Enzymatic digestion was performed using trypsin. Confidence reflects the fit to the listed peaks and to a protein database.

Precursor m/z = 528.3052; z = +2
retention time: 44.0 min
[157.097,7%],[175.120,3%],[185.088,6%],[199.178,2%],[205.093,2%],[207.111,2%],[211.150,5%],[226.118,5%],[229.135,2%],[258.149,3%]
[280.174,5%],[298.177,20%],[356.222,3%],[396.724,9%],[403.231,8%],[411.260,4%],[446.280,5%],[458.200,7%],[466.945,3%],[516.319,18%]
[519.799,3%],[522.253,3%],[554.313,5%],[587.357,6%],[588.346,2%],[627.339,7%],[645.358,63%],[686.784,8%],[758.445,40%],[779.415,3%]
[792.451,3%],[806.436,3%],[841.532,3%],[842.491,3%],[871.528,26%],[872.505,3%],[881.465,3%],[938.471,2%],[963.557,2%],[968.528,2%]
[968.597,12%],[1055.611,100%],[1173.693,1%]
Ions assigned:
175.120: y1 +R
403.231: y3 +VE
516.319: y4 +I
645.358: y5 +E
758.445: y6 +L
871.528: y7 +L
968.597: y8 +P
185.088: b2 +SP
298.177: b3 +L
411.260: b4 +L
627.339: y5-H2O
157.097: a2
519.799: parent-NH3^2
1055.611: parent
356.222: int. LLE
Interpretation: SPLLEIVER (almost certain)
Calculated mass: 1054.6023 Da; Bonds covered: 7 of 8; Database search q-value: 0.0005; Stretches of unproven order: V7-E8